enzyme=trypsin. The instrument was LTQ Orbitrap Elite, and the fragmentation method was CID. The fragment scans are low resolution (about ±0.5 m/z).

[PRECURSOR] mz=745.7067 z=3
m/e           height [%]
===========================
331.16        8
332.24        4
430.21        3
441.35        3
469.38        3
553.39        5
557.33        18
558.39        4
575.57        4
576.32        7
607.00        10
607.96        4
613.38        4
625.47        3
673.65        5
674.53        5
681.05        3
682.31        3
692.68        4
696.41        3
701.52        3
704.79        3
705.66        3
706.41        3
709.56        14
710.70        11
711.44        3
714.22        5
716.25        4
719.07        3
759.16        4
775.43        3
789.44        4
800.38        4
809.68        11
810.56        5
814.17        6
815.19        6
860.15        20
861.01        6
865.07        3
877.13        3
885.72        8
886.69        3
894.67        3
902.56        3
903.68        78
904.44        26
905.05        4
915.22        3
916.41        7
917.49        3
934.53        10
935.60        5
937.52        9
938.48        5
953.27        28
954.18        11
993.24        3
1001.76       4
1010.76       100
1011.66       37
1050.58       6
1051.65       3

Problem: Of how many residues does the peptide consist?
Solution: 20 residues.

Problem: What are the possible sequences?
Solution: SQDVSTTVAWYQQKPGQSPK
Confidence in the match: 0.99
Competing matches: n/a

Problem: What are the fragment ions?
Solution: {"1010.76": "y18(2+)", "903.68": "y16(2+)", "953.27": "y17(2+) or b17(2+)", "860.15": "y15(2+)", "709.56": "y12(2+)", "809.68": "y14(2+)", "331.16": "y3 or b3", "613.38": "y6", "430.21": "b4"}